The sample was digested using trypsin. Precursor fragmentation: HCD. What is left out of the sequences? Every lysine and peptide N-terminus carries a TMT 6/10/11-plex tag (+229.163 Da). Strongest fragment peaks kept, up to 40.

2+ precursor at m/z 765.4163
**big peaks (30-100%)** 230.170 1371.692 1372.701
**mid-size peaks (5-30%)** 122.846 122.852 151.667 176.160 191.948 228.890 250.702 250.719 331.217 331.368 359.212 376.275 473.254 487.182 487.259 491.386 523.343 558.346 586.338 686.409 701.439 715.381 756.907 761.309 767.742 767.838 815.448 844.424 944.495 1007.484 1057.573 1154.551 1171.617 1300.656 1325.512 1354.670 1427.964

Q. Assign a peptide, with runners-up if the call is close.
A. ENLEEYFK (confidence 99%)

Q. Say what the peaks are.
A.
  230.170 cleaved tag
  331.217 a1
  359.212 b1
  376.275 y1
  473.254 b2
  523.343 y2
  558.346 a3
  586.338 b3
  686.409 y3
  715.381 b4
  756.907 p-17(2+)
  815.448 y4
  844.424 b5
  944.495 y5
  1007.484 b6
  1057.573 y6
  1154.551 b7
  1171.617 y7

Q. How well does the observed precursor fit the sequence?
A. Error in ppm: +0.1 (calculated m/z 765.4162).

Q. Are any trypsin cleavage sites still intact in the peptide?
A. No missed cleavages.